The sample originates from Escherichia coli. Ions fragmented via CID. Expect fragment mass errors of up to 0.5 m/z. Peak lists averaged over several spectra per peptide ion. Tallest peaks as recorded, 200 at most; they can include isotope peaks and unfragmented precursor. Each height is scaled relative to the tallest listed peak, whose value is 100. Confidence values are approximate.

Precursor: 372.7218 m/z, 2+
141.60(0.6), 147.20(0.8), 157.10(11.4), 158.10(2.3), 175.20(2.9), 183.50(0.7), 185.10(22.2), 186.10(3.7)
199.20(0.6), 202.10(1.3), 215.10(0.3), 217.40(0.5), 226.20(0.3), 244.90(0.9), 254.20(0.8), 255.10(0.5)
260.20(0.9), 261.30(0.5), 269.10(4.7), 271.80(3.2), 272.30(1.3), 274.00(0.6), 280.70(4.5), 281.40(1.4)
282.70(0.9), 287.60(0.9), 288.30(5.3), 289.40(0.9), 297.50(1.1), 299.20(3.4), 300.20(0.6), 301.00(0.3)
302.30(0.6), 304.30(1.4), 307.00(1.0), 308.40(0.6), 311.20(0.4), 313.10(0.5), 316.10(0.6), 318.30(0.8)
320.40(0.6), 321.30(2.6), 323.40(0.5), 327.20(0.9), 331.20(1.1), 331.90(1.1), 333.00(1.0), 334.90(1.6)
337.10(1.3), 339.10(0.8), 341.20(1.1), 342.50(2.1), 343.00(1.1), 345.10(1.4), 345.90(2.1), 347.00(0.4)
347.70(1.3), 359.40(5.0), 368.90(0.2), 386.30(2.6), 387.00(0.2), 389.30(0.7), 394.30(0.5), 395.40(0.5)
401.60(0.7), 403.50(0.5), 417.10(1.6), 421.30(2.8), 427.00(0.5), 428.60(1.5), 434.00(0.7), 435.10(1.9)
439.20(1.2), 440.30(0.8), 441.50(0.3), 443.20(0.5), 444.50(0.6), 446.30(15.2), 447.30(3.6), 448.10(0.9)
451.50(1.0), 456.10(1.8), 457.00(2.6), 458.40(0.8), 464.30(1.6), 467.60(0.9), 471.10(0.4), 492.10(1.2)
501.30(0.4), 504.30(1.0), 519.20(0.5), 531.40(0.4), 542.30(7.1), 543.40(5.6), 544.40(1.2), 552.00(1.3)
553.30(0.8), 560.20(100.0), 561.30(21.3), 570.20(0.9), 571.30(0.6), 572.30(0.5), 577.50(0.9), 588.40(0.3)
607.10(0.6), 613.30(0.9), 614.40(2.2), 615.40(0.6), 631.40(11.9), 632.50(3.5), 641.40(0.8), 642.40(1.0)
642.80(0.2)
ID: LANSALR (99%)
Elemental formula: C31H57N11O10 | Monoisotopic mass: 743.4290 Da | Bonds covered: 6 of 6 | Species: Escherichia coli | Residues the ladder does not order: none
Fragment ions:
mz,ion
157.10,a2 or y1-H2O
175.20,y1
185.10,b2
280.70,y5²⁺
288.30,y2
299.20,b3
359.40,y3
386.30,b4
446.30,y4
447.30,y4 iso1
560.20,y5
561.30,y5 iso1
614.40,y6-NH3
615.40,y6-NH3 iso1
631.40,y6
632.50,y6 iso1